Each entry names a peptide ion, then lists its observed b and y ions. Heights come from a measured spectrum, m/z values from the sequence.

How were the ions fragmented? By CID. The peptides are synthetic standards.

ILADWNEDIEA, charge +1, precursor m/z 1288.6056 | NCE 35
413.239 ... 20 <b4>
576.251 ... 3 <y5>
599.319 ... 62 <b5>
690.294 ... 40 <y6>
713.362 ... 73 <b6>
842.404 ... 177 <b7>
876.373 ... 87 <y7>
957.431 ... 491 <b8>
991.400 ... 31 <y8>
1062.438 ... 36 <y9>
1070.515 ... 999 <b9>
1199.558 ... 749 <b10>

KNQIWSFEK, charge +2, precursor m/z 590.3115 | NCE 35
243.145 ... 67 <b2>
276.155 ... 54 <y2>
348.671 ... 5 <y5++>
371.204 ... 15 <b3>
405.213 ... 12 <y6++>
423.224 ... 71 <y3>
452.737 ... 2 <b7++>
469.243 ... 4 <y7++>
484.288 ... 82 <b4>
510.256 ... 269 <y4>
526.264 ... 23 <y8++>
670.367 ... 93 <b5>
696.335 ... 484 <y5>
757.399 ... 43 <b6>
809.419 ... 254 <y6>
904.468 ... 91 <b7>
937.478 ... 277 <y7>
1033.510 ... 249 <b8>
1051.521 ... 999 <y8>

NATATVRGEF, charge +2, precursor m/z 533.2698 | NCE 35
166.086 ... 119 <y1>
186.087 ... 309 <b2>
287.135 ... 206 <b3>
295.129 ... 8 <y2>
304.164 ... 6 <y5++>
352.150 ... 97 <y3>
354.687 ... 4 <y6++>
357.698 ... 7 <b7++>
358.172 ... 97 <b4>
386.209 ... 8 <b8++>
390.206 ... 9 <y7++>
440.730 ... 193 <y8++>
450.730 ... 496 <b9++>
459.220 ... 127 <b5>
476.248 ... 109 <y9++>
508.251 ... 242 <y4>
558.288 ... 40 <b6>
607.320 ... 317 <y5>
708.367 ... 784 <y6>
714.389 ... 281 <b7>
771.411 ... 25 <b8>
779.405 ... 992 <y7>
880.452 ... 999 <y8>
900.453 ... 387 <b9>
951.489 ... 13 <y9>

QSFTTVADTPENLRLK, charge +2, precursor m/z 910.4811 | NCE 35
260.197 ... 3 <y2>
363.166 ... 21 <b3>
416.298 ... 44 <y3>
464.214 ... 21 <b4>
485.788 ... 24 <y8++>
529.382 ... 59 <y4>
543.301 ... 9 <y9++>
565.262 ... 16 <b5>
578.820 ... 20 <y10++>
628.354 ... 80 <y11++>
643.425 ... 91 <y5>
664.330 ... 38 <b6>
678.878 ... 46 <y12++>
729.402 ... 62 <y13++>
735.367 ... 23 <b7>
772.468 ... 49 <y6>
802.936 ... 149 <y14++>
837.428 ... 141 <b15++>
846.452 ... 139 <y15++>
850.394 ... 245 <b8>
869.520 ... 464 <y7>
951.442 ... 29 <b9>
970.568 ... 999 <y8>
1048.495 ... 13 <b10>
1085.595 ... 257 <y9>
1156.632 ... 529 <y10>
1177.537 ... 30 <b11>
1255.700 ... 129 <y11>
1291.580 ... 11 <b12>
1356.748 ... 77 <y12>
1404.664 ... 16 <b13>
1457.796 ... 49 <y13>
1560.765 ... 21 <b14>
1604.864 ... 7 <y14>
1673.849 ... 13 <b15>
1691.896 ... 3 <y15>

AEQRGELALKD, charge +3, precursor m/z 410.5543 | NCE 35
131.574 ... 1 <y2++>
134.045 ... 7 <y1>
188.116 ... 1 <y3++>
201.087 ... 119 <b2>
223.634 ... 12 <y4++>
243.127 ... 12 <b4++>
262.140 ... 22 <y2>
271.638 ... 6 <b5++>
280.176 ... 49 <y5++>
329.146 ... 6 <b3>
336.159 ... 78 <b6++>
344.697 ... 1 <y6++>
373.208 ... 1 <y7++>
375.224 ... 98 <y3>
392.701 ... 103 <b7++>
428.220 ... 54 <b8++>
446.261 ... 155 <y4>
451.259 ... 44 <y8++>
485.247 ... 17 <b4>
515.288 ... 999 <y9++>
542.268 ... 6 <b5>
548.809 ... 36 <b10++>
559.345 ... 93 <y5>
579.809 ... 118 <y10++>
671.311 ... 50 <b6>
688.388 ... 3 <y6>
745.409 ... 6 <y7>
784.395 ... 9 <b7>
855.432 ... 6 <b8>
968.516 ... 12 <b9>

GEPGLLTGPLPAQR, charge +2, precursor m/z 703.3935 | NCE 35
284.124 ... 2 <b3>
303.178 ... 4 <y2>
341.146 ... 3 <b4>
369.716 ... 1 <y7++>
374.215 ... 2 <y3>
454.230 ... 43 <b5>
471.267 ... 116 <y4>
533.324 ... 1 <y10++>
561.835 ... 1 <y11++>
567.314 ... 113 <b6>
584.352 ... 4 <y5>
610.362 ... 999 <y12++>
668.361 ... 126 <b7>
674.883 ... 2 <y13++>
681.404 ... 115 <y6>
725.383 ... 68 <b8>
738.426 ... 178 <y7>
822.436 ... 3 <b9>
839.473 ... 170 <y8>
935.520 ... 84 <b10>
952.557 ... 103 <y9>
1032.572 ... 2 <b11>
1065.641 ... 5 <y10>
1103.609 ... 5 <b12>
1122.663 ... 3 <y11>
1219.716 ... 12 <y12>
1231.668 ... 12 <b13>

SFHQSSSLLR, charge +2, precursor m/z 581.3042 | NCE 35
175.119 ... 25 <y1>
235.108 ... 14 <b2>
288.179 ... 24 <y5++>
288.203 ... 24 <y2>
294.132 ... 9 <b5++>
372.167 ... 142 <b3>
381.164 ... 19 <b7++>
395.725 ... 30 <y7++>
401.287 ... 49 <y3>
464.254 ... 999 <y8++>
488.319 ... 84 <y4>
500.225 ... 112 <b4>
575.351 ... 108 <y5>
587.257 ... 11 <b5>
662.383 ... 312 <y6>
674.289 ... 37 <b6>
761.321 ... 24 <b7>
790.442 ... 369 <y7>
874.405 ... 17 <b8>
927.501 ... 78 <y8>
987.489 ... 72 <b9>

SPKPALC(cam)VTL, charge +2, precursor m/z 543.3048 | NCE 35
185.092 ... 14 <b2>
233.150 ... 378 <y2>
241.142 ... 2 <b5++>
313.187 ... 151 <b3>
332.218 ... 52 <y3>
377.699 ... 86 <b7++>
410.240 ... 28 <b4>
427.234 ... 254 <b8++>
451.262 ... 23 <y8++>
477.758 ... 999 <b9++>
481.277 ... 38 <b5>
492.249 ... 149 <y4>
499.789 ... 18 <y9++>
594.361 ... 236 <b6>
605.333 ... 16 <y5>
676.370 ... 2 <y6>
754.392 ... 198 <b7>
773.423 ... 105 <y7>
853.460 ... 728 <b8>
901.518 ... 11 <y8>
954.508 ... 62 <b9>

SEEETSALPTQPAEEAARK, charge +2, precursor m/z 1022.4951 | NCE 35
303.214 ... 2 <y2>
346.124 ... 7 <b3>
374.251 ... 4 <y3>
445.288 ... 17 <y4>
475.167 ... 11 <b4>
500.265 ... 8 <y9++>
550.788 ... 10 <y10++>
574.331 ... 23 <y5>
576.215 ... 10 <b5>
599.315 ... 23 <y11++>
663.247 ... 11 <b6>
691.375 ... 6 <y13++>
703.373 ... 12 <y6>
734.284 ... 37 <b7>
774.410 ... 10 <y7>
785.415 ... 51 <y15++>
847.368 ... 59 <b8>
849.936 ... 29 <y16++>
871.463 ... 277 <y8>
914.458 ... 81 <y17++>
944.421 ... 7 <b9>
949.442 ... 8 <b18++>
978.979 ... 7 <y18++>
999.522 ... 39 <y9>
1045.468 ... 3 <b10>
1100.569 ... 23 <y10>
1173.527 ... 22 <b11>
1197.622 ... 999 <y11>
1270.580 ... 1 <b12>
1310.706 ... 145 <y12>
1341.617 ... 2 <b13>
1381.743 ... 44 <y13>
1468.775 ... 29 <y14>
1470.659 ... 9 <b14>
1569.823 ... 10 <y15>
1599.702 ... 3 <b15>
1670.739 ... 2 <b16>
1698.866 ... 1 <y16>
1741.776 ... 3 <b17>
1827.908 ... 1 <y17>

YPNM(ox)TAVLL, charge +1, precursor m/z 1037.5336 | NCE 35
375.166 ... 20 <b3>
516.339 ... 28 <y5>
522.202 ... 102 <b4>
623.249 ... 59 <b5>
663.375 ... 26 <y6>
694.286 ... 269 <b6>
777.417 ... 51 <y7>
793.355 ... 782 <b7>
874.470 ... 13 <y8>
906.439 ... 999 <b8>

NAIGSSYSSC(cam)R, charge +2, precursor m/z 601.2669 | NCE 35
175.119 ... 3 <y1>
186.087 ... 29 <b2>
299.171 ... 319 <b3>
335.150 ... 31 <y2>
356.193 ... 44 <b4>
380.158 ... 5 <y6++>
422.182 ... 85 <y3>
423.674 ... 3 <y7++>
443.225 ... 46 <b5>
452.185 ... 8 <y8++>
508.727 ... 592 <y9++>
509.214 ... 592 <y4>
530.257 ... 38 <b6>
544.245 ... 60 <y10++>
672.277 ... 178 <y5>
693.320 ... 31 <b7>
759.309 ... 149 <y6>
780.352 ... 46 <b8>
846.341 ... 158 <y7>
867.384 ... 44 <b9>
903.362 ... 999 <y8>
1016.447 ... 200 <y9>
1027.415 ... 8 <b10>
1087.484 ... 2 <y10>